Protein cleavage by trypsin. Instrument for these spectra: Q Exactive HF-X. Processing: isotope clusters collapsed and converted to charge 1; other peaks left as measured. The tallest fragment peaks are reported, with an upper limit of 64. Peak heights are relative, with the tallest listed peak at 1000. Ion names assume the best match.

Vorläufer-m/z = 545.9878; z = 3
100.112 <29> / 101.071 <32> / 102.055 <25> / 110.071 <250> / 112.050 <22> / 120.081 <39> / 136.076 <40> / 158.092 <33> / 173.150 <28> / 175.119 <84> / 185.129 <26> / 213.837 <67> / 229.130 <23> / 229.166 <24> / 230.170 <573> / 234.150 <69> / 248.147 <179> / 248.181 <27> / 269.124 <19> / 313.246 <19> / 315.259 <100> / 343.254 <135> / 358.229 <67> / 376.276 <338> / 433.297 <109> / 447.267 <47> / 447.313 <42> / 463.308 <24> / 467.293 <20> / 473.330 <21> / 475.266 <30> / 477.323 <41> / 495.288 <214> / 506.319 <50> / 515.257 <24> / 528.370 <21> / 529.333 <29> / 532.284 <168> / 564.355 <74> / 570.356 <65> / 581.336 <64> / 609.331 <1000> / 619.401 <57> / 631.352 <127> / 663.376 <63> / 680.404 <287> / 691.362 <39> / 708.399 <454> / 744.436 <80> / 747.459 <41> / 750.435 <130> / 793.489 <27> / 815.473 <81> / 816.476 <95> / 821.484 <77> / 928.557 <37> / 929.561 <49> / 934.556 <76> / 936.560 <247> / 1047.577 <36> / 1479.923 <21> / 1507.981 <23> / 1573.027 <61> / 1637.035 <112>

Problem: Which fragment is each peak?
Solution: 175.119 [y1 +R], 475.266 [y5], 532.284 [y6 +G], 631.352 [y7 +V], 744.436 [y8 +L], 815.473 [y9 +A], 928.557 [y10 +I], 358.229 [b2 +[TMT6plex]-AG], 495.288 [b3 +H], 248.147 [b3^2+], 609.331 [b4 +N], 708.399 [b5 +V], 821.484 [b6 +I], 158.092 [y1-NH3], 229.130 [y2-NH3], 515.257 [y6-NH3], 467.293 [a3], 581.336 [a4], 680.404 [a5], 793.489 [a6], 185.129 [internal IA], 110.071 [imm(H)], 230.170 [tag ion]

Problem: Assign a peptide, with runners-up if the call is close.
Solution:
1. [TMT6plex]-AGHNVIALVGGATAR [99%]

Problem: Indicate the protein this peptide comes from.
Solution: Tyrosine--tRNA ligase, mitochondrial (YARS2, Q9Y2Z4), residues 104 to 118.

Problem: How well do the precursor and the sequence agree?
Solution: Theoretical m/z 545.9879; mass error -0.2 ppm.